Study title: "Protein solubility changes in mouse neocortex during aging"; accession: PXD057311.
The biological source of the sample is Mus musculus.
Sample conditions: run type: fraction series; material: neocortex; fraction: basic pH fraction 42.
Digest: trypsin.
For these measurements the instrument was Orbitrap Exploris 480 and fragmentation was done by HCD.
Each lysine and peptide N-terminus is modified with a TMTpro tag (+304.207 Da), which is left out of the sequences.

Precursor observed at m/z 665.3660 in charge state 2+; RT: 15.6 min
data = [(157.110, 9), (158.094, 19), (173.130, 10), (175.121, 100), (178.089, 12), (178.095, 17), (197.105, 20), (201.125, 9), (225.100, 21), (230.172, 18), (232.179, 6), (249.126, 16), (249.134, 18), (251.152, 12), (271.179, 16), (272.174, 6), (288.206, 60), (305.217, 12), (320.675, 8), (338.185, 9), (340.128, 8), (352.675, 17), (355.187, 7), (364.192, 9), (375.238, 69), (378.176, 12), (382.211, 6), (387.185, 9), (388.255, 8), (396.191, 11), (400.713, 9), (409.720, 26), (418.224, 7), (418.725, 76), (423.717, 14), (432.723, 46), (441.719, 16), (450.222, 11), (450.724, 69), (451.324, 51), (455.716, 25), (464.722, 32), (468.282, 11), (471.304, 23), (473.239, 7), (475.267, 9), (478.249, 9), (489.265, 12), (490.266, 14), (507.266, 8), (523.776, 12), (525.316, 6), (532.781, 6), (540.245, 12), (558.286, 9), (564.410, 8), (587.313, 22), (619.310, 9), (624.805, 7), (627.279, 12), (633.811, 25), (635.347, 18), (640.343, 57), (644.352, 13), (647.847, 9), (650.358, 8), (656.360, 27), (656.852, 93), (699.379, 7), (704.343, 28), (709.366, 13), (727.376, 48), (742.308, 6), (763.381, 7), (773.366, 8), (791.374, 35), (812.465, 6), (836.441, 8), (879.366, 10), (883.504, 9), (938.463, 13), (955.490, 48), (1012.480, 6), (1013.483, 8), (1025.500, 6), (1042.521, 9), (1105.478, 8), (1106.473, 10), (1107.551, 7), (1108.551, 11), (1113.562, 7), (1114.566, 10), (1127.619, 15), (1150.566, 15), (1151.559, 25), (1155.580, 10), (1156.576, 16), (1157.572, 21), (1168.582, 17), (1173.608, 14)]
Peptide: YSREDSIR [99%]
Calculated mass: 1328.7009 Da
Precursor error: +12.4 ppm
Share of listed intensity explained: 29%
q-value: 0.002
Neutral mass: 1328.717 Da
Stretches of unproven order: S2-R3
Identified fragments: {"y1": 175.121, "y2": 288.206, "y3": 375.238, "y4": 490.266, "y5": 619.310, "b1": 468.282, "b5": 955.490, "b5²⁺": 478.249, "b6": 1042.521, "y1-H2O": 157.110, "y1-NH3": 158.094, "y2-NH3": 271.179, "y4-NH3": 473.239, "b5-NH3": 938.463, "b6-NH3": 1025.500, "precursor-H2O²⁺": 656.360, "precursor-NH3²⁺": 656.852, "whole tag": 305.217}